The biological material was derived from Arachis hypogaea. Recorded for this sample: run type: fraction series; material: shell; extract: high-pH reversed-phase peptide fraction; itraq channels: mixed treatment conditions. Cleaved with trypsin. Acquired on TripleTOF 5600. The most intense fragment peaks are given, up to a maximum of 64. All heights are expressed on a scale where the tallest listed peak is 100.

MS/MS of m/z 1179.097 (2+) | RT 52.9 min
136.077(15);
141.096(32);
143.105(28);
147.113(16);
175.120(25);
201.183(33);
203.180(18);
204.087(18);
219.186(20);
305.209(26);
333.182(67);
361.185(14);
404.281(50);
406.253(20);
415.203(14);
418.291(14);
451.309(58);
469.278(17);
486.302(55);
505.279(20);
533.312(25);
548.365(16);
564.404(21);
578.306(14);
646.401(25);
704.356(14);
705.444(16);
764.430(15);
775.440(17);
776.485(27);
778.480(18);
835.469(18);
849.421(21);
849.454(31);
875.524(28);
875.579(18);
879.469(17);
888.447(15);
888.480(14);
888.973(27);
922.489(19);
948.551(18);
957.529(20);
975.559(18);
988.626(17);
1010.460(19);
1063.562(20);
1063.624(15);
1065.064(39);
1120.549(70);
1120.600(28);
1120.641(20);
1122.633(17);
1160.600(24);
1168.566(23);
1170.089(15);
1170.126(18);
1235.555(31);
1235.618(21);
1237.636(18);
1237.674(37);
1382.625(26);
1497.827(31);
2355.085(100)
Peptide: (itraq8)-VEIESLFDGVDFSEPLTR
Assignment confidence: very high
Other contenders: none
Modified residues: an iTRAQ 8-plex tag on the N-terminus
Chemical formula: C99[13C]7H165N24[15N]O35
Bonds covered: 10 of 17
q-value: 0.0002
Precursor neutral mass: 2356.179 Da
Residues whose order the peaks leave open: E2-I3, S5-L6, V10-D11, F12-E14, P15-T17
Fragment matches:
136.077(15) none;
141.096(32) none;
143.105(28) none;
147.113(16) none;
175.120(25) y1;
201.183(33) none;
203.180(18) none;
204.087(18) none;
219.186(20) none;
305.209(26) none;
333.182(67) none;
361.185(14) none;
404.281(50) b1;
406.253(20) none;
415.203(14) none;
418.291(14) none;
451.309(58) none;
469.278(17) y4-NH3;
486.302(55) y4;
505.279(20) none;
533.312(25) none;
548.365(16) none;
564.404(21) none;
578.306(14) none;
646.401(25) b3;
704.356(14) none;
705.444(16) none;
764.430(15) none;
775.440(17) b4;
776.485(27) none;
778.480(18) none;
835.469(18) none;
849.421(21) none;
849.454(31) y7;
875.524(28) none;
875.579(18) none;
879.469(17) none;
888.447(15) none;
888.480(14) none;
888.973(27) none;
922.489(19) none;
948.551(18) none;
957.529(20) none;
975.559(18) b6;
988.626(17) none;
1010.460(19) none;
1063.562(20) y9;
1063.624(15) none;
1065.064(39) none;
1120.549(70) y10;
1120.600(28) none;
1120.641(20) none;
1122.633(17) b7;
1160.600(24) none;
1168.566(23) none;
1170.089(15) precursor-H2O 2+;
1170.126(18) none;
1235.555(31) none;
1235.618(21) none;
1237.636(18) none;
1237.674(37) b8;
1382.625(26) none;
1497.827(31) none;
2355.085(100) none